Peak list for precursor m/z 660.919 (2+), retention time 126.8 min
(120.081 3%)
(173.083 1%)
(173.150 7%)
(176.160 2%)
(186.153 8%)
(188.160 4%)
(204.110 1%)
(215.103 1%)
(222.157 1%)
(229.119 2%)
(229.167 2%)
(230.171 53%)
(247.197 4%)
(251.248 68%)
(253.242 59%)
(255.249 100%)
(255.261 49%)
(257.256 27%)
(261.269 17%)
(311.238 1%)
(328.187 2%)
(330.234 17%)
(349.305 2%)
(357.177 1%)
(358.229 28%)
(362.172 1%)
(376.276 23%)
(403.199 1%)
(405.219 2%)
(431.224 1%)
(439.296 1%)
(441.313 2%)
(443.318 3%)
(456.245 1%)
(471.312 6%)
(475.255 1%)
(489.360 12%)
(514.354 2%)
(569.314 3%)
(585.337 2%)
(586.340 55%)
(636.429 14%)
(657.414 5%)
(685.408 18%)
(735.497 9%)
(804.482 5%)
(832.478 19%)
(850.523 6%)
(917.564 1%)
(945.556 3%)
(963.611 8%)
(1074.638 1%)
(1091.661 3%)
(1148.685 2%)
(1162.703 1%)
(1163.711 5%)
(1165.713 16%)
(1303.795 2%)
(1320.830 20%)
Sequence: [+229.1629]-QIDVFLK[+229.1629] - uncertain; [+229.1629]-QIDFVLK[+229.1629] - outside chance
The order of two neighbouring residues is in doubt.
Peaks accounted for, assuming the first: 120.081 [immonium F]; 230.171 [tag ion]; 328.187 [IDV internal]; 330.234 [a1]; 358.229 [b1]; 362.172 [DVF internal]; 376.276 [y1]; 443.318 [a2]; 471.312 [b2]; 475.255 [IDVF internal]; 489.360 [y2]; 569.314 [b3-17]; 586.340 [b3]; 636.429 [y3]; 657.414 [a4]; 685.408 [b4]; 735.497 [y4]; 804.482 [a5]; 832.478 [b5]; 850.523 [y5]; 917.564 [a6]; 945.556 [b6]; 963.611 [y6]; 1320.830 [precursor]

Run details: Derived from Cyprinodon variegatus. Experimental condition: run type: fraction series; material: liver; sex: male; TMT mix: 5 ethinyl estradiol 100 ng/L pools and 5 solvent control (DMSO) pools; time: 7 days exposure. Enzyme used for proteolysis: trypsin. The instrument was LTQ Orbitrap Elite.